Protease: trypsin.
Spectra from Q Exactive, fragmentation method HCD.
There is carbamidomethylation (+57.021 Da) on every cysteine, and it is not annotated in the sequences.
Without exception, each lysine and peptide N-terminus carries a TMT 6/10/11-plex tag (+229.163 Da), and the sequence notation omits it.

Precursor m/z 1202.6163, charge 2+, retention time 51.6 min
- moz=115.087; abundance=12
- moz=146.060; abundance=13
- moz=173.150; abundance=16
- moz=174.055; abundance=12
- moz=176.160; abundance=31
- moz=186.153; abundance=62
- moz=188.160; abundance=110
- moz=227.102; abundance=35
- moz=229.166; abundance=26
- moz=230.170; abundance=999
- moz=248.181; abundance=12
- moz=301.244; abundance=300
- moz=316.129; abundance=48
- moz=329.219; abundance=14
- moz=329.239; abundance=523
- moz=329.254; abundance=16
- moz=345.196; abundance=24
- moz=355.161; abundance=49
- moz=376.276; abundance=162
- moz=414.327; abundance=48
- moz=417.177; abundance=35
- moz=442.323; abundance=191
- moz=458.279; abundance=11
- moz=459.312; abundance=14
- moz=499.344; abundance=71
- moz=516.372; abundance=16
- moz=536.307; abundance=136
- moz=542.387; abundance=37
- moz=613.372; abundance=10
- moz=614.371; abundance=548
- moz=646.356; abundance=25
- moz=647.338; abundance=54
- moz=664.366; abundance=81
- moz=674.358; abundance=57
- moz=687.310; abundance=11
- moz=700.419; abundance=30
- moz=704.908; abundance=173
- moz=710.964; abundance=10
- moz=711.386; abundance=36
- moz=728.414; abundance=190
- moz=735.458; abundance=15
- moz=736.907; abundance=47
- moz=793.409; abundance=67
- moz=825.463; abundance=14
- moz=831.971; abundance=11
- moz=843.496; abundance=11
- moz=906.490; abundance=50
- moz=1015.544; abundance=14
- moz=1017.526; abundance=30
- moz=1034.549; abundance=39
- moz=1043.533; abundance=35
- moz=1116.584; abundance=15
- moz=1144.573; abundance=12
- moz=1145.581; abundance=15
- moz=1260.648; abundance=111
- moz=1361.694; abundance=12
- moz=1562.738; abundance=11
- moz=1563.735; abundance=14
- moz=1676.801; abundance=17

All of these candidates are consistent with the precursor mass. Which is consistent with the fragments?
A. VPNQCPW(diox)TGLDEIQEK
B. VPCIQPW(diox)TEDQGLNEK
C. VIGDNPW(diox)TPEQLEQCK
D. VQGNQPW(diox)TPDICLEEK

(C)
Match counts for b and y ions: 2 for A, 2 for B, 17 for C and 2 for D.

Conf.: 0.90
Labelled peaks: y1+ +K (376.276), y2+ +C (536.307), y3+ +Q (664.366), y4+ +E (793.409), y5+ +L (906.490), y6+ +Q (1034.549), y8+ +PE (1260.648), y9+ +T (1361.694), y11+ +PW(diox) (1676.801), b1+ +V (329.239), b2+ +I (442.323), b3+ +G (499.344), b4+ +D (614.371), b5+ +N (728.414), b6+ +P (825.463), b7+ +W(diox) (1043.533), b8+ +T (1144.573), y3-H2O+ (646.356), y3-NH3+ (647.338), y6-NH3+ (1017.526), y7-H2O+ (1145.581), y10-NH3+ (1562.738), b5-NH3+ (711.386), a1+ (301.244), a2+ (414.327), a5+ (700.419), a7+ (1015.544), a8+ (1116.584), internal PE (227.102), internal PW(diox) (316.129), internal PEQ (355.161), internal PW(diox)T (417.177), tag ion (230.170), y10-NH3+ 13C (1563.735)